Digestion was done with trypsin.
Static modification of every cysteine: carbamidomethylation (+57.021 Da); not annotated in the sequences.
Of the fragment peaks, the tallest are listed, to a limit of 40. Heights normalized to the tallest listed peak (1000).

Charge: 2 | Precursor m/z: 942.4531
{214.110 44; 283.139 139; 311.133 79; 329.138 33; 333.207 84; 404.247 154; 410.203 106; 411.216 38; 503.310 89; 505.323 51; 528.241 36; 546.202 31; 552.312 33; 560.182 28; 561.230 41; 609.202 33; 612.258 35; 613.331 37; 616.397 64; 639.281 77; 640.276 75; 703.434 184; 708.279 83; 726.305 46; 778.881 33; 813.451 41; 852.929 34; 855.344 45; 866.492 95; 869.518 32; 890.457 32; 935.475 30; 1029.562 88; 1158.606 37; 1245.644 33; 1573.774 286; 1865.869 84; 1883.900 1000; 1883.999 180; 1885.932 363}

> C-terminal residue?
The residue is lysine (K).

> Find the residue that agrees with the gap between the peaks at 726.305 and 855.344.
The gap amounts to 129.039; the matching residue is glutamate (E) at residue mass 129.043.

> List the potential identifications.
YFVNDSEYYSLVASVK
Posterior probability: 0.99

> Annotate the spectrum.
1883.900 is prec; 1573.774 is y14; 703.434 is y7; 404.247 is y4; 283.139 is a2; 410.203 is b3; 866.492 is y8; 503.310 is y5; 1029.562 is y9; 333.207 is y3; 311.133 is b2; 639.281 is b5; 616.397 is y6; 726.305 is b6; 855.344 is b7; 1158.606 is y10; 778.881 is y14-17^2; 1245.644 is y11